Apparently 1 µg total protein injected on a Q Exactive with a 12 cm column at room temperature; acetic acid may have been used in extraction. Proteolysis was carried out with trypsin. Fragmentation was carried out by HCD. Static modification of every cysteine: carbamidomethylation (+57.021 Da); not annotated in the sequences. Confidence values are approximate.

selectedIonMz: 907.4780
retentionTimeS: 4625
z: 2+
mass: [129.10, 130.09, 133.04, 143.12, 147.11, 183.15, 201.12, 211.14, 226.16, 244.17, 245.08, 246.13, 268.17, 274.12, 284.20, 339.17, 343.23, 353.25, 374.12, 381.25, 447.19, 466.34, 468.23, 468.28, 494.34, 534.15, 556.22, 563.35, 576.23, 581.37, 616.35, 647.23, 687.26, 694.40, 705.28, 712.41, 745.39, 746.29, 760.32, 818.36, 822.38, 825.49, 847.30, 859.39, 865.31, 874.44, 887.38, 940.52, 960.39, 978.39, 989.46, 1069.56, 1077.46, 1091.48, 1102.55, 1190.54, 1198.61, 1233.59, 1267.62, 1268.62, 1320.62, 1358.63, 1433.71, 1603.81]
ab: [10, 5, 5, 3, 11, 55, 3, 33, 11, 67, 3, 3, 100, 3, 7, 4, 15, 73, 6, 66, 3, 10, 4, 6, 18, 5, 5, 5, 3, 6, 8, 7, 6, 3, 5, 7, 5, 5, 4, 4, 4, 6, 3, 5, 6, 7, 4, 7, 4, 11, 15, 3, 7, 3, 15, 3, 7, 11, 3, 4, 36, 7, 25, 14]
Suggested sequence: PLGIISMLDEECIVPK [high, 99%]
Calculated monoisotopic mass: 1812.9365 Da | Precursor error: +2.7 ppm | Intensity explained: 86% | Bond coverage: 14 of 15 | Precursor neutral mass: 1812.941 Da | Order not fixed by the main ion series: P1-L2
Interpreted peaks: 268.17 [b3], 353.25 [a4], 244.17 [y2], 381.25 [b4], 183.15 [a2], 1320.62 [y11], 211.14 [b2], 1433.71 [y12], 494.34 [b5], 343.23 [y3], 989.46 [y8], 1102.55 [y9], 1603.81 [y14], 1233.59 [y10], 147.11 [y1], 226.16 [y2-H2O], 466.34 [a5], 129.10 [y1-H2O], 616.35 [y5], 1358.63 [b12], 712.41 [b7], 940.52 [b9], 874.44 [y7], 1198.61 [b11], 284.20 [internal LGI], 374.12 [internal DEE], 825.49 [b8], 581.37 [b6], 534.15 [internal DEEC], 133.04 [C(cam) immonium], 745.39 [y6], 130.09 [y1-NH3], 563.35 [b6-H2O], 694.40 [b7-H2O], 245.08 [internal DE], 201.12 [internal IS], 274.12 [internal CI], 1069.56 [b10], 447.19 [internal SMLD], 246.13 [internal CI-CO]